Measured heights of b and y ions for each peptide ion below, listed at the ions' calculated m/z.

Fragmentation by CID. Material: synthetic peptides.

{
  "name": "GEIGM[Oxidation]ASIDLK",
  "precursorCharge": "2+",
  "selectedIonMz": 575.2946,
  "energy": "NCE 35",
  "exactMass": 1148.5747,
  "masses": [482.263, 850.434, 646.377, 375.224, 260.197, 890.392, 793.412, 963.518, 775.365, 1003.477, 300.155, 504.212, 488.308, 187.071, 357.177, 662.281, 397.210, 425.721],
  "heights": [100, 62, 21, 19, 15, 15, 13, 13, 10, 9, 8, 8, 7, 5, 4, 4, 2, 1],
  "annotation": ["y9++", "y8", "y6", "y3", "y2", "b9", "y7", "y9", "b8", "b10", "b3", "b5", "y4", "b2", "b4", "b7", "y7++", "y8++"]
}

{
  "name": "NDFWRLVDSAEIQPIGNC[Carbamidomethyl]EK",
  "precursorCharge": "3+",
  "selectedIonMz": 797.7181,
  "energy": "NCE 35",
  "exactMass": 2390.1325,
  "masses": [817.387, 667.312, 780.372, 723.854, 787.884, 945.446, 607.250, 1333.617, 409.197, 594.290, 931.478, 720.334, 1008.004, 978.484, 730.838, 892.952, 921.463, 1046.505, 1058.530, 1204.575, 1446.701, 529.769, 550.229, 836.410, 473.227, 673.324, 832.410, 1081.539, 1574.760, 629.808, 1133.537, 416.709, 436.186, 466.243, 523.756, 563.225, 567.272, 602.791, 1123.021, 377.146, 719.326, 914.965, 1139.052, 1187.573, 276.155],
  "heights": [100, 53, 45, 41, 30, 25, 21, 16, 13, 13, 10, 9, 9, 8, 7, 7, 7, 7, 7, 7, 7, 6, 6, 6, 5, 5, 5, 5, 5, 4, 4, 3, 3, 3, 3, 3, 3, 3, 3, 2, 2, 2, 2, 2, 1],
  "annotation": ["y7", "b11++", "y14++", "b12++", "b13++", "y8", "y5", "b11", "y7++", "y10++", "b7", "y6", "y17++", "b17++", "y13++", "b15++", "b16++", "b8", "y9", "b10", "b12", "y9++", "y4", "b14++", "y8++", "y12++", "b6", "y18++", "b13", "y11++", "b9", "b6++", "y3", "b7++", "b8++", "b4", "b9++", "b10++", "b19++", "b3", "b5", "y16++", "y19++", "y10", "y2"]
}

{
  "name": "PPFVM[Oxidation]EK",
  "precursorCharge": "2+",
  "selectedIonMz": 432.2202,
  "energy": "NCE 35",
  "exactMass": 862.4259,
  "masses": [383.694, 766.380, 423.191, 669.328, 717.328, 522.259, 588.285, 147.113, 195.113, 335.167, 441.250, 342.181, 276.155],
  "heights": [100, 60, 30, 20, 13, 8, 5, 4, 3, 3, 3, 2, 1],
  "annotation": ["y6++", "y6", "y3", "y5", "b6", "y4", "b5", "y1", "b2", "y5++", "b4", "b3", "y2"]
}

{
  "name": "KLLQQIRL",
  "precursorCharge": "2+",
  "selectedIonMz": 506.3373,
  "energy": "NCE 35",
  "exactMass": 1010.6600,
  "masses": [770.488, 883.572, 657.404, 529.346, 440.790, 288.203, 401.287, 242.186, 355.270, 724.472, 483.329, 611.388, 385.748],
  "heights": [100, 62, 53, 25, 20, 13, 11, 10, 8, 6, 5, 3, 2],
  "annotation": ["y6", "y7", "y5", "y4", "b7++", "y2", "y3", "b2", "b3", "b6", "b4", "b5", "y6++"]
}

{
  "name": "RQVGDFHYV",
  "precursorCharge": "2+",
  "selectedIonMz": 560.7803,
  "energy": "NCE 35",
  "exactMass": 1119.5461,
  "masses": [420.709, 502.241, 840.411, 703.352, 556.284, 285.167, 281.150, 418.208, 384.235, 441.257, 565.277],
  "heights": [100, 87, 28, 24, 19, 17, 11, 5, 2, 1, 1],
  "annotation": ["b7++", "b8++", "b7", "b6", "b5", "b2", "y2", "y3", "b3", "b4", "y4"]
}

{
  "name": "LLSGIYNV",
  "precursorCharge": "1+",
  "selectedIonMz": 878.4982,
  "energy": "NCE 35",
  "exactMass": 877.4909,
  "masses": [761.419, 647.376, 652.330, 484.313, 371.229, 395.193, 565.298, 765.414, 508.277, 314.207],
  "heights": [100, 92, 88, 62, 23, 16, 11, 7, 3, 1],
  "annotation": ["b7", "b6", "y6", "b5", "b4", "y3", "y5", "y7", "y4", "b3"]
}